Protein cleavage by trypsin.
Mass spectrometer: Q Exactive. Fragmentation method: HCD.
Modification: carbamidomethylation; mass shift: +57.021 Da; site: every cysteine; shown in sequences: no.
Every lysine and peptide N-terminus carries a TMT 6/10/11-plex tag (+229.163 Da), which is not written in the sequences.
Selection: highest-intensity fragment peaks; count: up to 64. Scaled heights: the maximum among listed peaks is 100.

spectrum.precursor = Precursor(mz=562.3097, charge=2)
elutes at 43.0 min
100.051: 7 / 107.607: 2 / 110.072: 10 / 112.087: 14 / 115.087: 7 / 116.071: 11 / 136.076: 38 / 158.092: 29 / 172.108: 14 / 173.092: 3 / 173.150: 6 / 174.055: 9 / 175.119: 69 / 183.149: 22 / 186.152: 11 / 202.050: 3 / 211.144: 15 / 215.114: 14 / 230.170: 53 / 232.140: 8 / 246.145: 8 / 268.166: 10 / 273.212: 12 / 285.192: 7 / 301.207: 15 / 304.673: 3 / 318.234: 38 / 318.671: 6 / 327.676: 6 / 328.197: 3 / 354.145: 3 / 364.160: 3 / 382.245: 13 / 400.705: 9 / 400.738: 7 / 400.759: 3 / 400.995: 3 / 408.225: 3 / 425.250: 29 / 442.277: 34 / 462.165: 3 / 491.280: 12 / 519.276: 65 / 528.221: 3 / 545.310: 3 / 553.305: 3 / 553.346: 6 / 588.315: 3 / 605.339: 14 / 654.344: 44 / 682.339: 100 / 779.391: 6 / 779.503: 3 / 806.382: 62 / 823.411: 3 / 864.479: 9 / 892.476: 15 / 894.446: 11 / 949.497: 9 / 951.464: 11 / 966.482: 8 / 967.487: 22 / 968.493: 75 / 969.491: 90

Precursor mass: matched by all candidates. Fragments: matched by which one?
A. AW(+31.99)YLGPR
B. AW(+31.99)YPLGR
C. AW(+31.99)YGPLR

AW(+31.99)YPLGR, labeled B. Matched b and y ions by option: 8 for A, 11 for B and 8 for C.

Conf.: 0.90
Fragment matches: y1 at 175.119 | y2 at 232.140 | y4 at 442.277 | y5 at 605.339 | y6 at 823.411 | b1 at 301.207 | b2 at 519.276 | b3 at 682.339 | b4 at 779.391 | b5 at 892.476 | b6 at 949.497 | y1-NH3 at 158.092 | y2-NH3 at 215.114 | y3-NH3 at 328.197 | y4-NH3 at 425.250 | y5-NH3 at 588.315 | y6-NH3 at 806.382 | a1 at 273.212 | a2 at 491.280 | a3 at 654.344 | a5 at 864.479 | precursor-H2O++ at 553.305 | internal PL-CO at 183.149 | internal PL at 211.144 | internal PLG at 268.166 | immonium R-NH3 at 112.087 | immonium Y at 136.076 | tag ion at 230.170